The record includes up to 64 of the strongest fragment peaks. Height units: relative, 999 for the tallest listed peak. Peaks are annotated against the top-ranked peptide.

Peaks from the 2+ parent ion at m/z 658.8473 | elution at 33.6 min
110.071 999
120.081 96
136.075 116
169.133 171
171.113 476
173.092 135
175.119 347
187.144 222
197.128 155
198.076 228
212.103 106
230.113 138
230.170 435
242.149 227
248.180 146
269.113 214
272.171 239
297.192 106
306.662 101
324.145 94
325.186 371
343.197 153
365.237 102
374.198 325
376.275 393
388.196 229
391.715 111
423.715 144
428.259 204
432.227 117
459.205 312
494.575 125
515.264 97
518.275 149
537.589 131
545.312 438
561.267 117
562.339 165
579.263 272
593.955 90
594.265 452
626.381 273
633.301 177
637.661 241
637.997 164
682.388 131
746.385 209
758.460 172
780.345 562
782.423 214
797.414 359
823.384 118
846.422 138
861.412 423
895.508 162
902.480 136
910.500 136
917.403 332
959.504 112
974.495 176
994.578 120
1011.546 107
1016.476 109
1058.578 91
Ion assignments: 175.119: y1 | 272.171: y2 | 518.275: y4 | 633.301: y5 | 746.385: y6 | 861.412: y7 | 974.495: y8 | 171.113: b2 | 242.149: b3 | 343.197: b4 | 682.388: y6-64 | 797.414: y7-64 | 910.500: y8-64 | 1011.546: y9-64 | 325.186: b4-18 | 212.103: int. GAT-18 | 230.113: int. GAT
Peptide candidates:
#1 LGATIDLDM(+15.99)VPR | secure
Modifications: oxidation on M9 | Chemical formula: C56H97N15O19S | Calculated mass: 1315.6806 Da | Backbone bonds with an ion: 9 of 11 | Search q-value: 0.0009 | Protein: Phosphoribosylformylglycinamidine synthase subunit PurL (purL, A0ABX6NF98) | Observed mass: 1315.680 Da | Order taken from the database: L1-G2, M9-V10

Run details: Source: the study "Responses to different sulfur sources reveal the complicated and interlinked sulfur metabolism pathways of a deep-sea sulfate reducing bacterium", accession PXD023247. The sample was obtained from Oceanidesulfovibrio marinus. Proteolysis was carried out with trypsin. Instrument = Q Exactive Plus; fragmentation = HCD.